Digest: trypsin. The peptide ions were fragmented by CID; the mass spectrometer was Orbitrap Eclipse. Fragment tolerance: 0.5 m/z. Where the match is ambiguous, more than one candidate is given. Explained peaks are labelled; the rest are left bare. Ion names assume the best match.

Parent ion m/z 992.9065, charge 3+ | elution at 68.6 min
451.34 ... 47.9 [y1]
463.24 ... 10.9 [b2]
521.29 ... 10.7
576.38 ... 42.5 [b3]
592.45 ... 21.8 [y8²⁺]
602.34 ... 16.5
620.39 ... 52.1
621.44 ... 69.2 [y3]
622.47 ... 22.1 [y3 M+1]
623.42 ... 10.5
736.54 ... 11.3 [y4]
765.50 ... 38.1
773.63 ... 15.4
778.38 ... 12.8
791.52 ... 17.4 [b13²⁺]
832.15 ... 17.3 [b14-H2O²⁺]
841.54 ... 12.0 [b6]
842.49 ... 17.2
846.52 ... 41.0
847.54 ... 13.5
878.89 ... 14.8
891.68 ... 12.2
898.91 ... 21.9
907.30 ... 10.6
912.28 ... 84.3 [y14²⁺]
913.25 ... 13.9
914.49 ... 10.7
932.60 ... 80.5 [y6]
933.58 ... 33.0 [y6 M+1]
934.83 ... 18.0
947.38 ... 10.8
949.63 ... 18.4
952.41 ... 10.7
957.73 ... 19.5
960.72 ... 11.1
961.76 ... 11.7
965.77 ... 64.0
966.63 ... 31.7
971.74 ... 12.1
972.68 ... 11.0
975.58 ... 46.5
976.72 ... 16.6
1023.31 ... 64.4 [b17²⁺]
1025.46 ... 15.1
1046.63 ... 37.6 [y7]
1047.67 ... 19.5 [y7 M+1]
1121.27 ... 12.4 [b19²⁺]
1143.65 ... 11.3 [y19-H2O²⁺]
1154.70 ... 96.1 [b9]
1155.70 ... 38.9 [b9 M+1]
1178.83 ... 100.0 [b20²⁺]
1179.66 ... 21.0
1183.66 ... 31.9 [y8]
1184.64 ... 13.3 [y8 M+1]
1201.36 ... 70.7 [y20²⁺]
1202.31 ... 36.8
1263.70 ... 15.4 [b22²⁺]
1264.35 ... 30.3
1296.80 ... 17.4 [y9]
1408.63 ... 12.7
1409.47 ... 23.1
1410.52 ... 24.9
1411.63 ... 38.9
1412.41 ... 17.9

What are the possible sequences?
{"[TMTpro]-GTLPPAALEPQTTVIHNPVDGIK[TMTpro]": 0.99}

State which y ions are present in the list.
y1, y3, y4, y6, y7, y8, y9, y14 and y20.

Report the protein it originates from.
Calcium/calmodulin-dependent protein kinase type II subunit beta (CAMK2B, Q13554), residues 370 to 392.

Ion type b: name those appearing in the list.
b2, b3, b6, b9, b13, b17, b19, b20 and b22.